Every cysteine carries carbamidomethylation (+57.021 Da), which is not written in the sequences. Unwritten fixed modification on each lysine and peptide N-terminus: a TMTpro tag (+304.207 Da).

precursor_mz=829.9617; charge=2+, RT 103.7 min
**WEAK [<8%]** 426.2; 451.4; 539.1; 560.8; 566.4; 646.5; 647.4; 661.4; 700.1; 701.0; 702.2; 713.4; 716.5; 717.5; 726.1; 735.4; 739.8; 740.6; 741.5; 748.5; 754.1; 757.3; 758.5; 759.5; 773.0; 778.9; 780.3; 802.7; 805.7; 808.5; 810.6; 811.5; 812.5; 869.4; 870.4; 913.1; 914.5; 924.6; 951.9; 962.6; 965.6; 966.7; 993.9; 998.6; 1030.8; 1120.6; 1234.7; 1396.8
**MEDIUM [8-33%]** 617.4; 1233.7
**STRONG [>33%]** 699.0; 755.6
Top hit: SAAIYNPVIYIM, fairly confident
Modified residues: only the fixed ones | Chemical formula: C72[13C]7H124N14[15N]2O20S | Calculated mass: 1657.9074 Da | Matched intensity: 18% | Bonds covered: 4 of 11 | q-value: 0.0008 | Organism: Homo sapiens | Precursor neutral mass: 1657.909 Da | Residues whose order the peaks leave open: S1-Y5, P7-V8, Y10-M12
Marked peaks: y3 = 426.2, b9^2 = 617.4, y6 = 735.4, b5 = 810.6, b5 13C = 811.5, b6 = 924.6, b8 = 1120.6, b9 = 1233.7, b9 13C = 1234.7

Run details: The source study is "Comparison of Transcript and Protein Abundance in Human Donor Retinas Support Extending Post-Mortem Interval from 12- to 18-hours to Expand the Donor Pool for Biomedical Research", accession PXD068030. Sample species: Homo sapiens. Digested with trypsin. Spectra were recorded on Orbitrap Eclipse using CID fragmentation. MS2 resolution: low (0.5 m/z tolerance).